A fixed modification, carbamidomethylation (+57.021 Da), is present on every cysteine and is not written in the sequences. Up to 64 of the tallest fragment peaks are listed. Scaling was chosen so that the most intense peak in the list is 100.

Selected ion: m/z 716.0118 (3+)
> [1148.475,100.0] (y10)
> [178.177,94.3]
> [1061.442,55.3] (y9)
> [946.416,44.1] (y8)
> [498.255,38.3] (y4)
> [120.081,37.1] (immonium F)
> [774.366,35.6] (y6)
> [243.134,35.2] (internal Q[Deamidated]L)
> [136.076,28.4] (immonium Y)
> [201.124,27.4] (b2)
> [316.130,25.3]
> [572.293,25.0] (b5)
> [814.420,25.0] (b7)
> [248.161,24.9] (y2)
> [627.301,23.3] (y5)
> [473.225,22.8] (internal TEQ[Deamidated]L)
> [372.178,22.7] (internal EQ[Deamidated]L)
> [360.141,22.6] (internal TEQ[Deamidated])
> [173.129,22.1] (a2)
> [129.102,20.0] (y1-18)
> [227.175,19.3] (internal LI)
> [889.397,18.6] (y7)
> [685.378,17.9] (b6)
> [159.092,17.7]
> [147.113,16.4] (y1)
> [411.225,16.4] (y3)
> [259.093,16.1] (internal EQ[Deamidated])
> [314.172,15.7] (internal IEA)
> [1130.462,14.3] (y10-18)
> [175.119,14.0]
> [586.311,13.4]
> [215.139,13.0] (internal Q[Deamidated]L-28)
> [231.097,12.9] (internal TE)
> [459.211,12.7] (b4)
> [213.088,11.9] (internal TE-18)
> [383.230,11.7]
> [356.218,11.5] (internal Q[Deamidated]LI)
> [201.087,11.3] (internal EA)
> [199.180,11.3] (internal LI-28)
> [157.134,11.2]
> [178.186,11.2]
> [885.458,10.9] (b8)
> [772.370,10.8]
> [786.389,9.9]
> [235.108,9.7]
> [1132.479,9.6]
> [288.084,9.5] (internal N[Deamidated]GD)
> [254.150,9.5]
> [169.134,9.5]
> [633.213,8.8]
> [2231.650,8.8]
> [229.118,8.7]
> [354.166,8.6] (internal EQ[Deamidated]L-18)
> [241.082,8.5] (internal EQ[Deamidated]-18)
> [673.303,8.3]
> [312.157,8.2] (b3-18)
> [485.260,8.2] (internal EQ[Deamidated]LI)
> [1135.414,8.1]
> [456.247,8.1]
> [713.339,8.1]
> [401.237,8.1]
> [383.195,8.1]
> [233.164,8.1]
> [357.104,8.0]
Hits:
- VTEQ[Deamidated]LIEAISN[Deamidated]GDFESYTK 0.99
Modifications: deamidation on Q4 and deamidation on N11; Calculated monoisotopic mass: 2145.0001 Da; Error: +6.3 ppm; Explained intensity: 72%; Cleavages seen: 16 of 18; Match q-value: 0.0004; Residues the ladder does not order: V1-T2, E3-Q4

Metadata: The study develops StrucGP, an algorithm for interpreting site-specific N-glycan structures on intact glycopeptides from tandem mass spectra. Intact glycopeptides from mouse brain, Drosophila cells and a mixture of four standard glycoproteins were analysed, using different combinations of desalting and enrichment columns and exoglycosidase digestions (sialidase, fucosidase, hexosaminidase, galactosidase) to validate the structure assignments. Conditions of this sample: organism: Mus musculus; material: brain; treatment: sialidase. The protease used was trypsin. These are HCD spectra acquired on Orbitrap Fusion Lumos.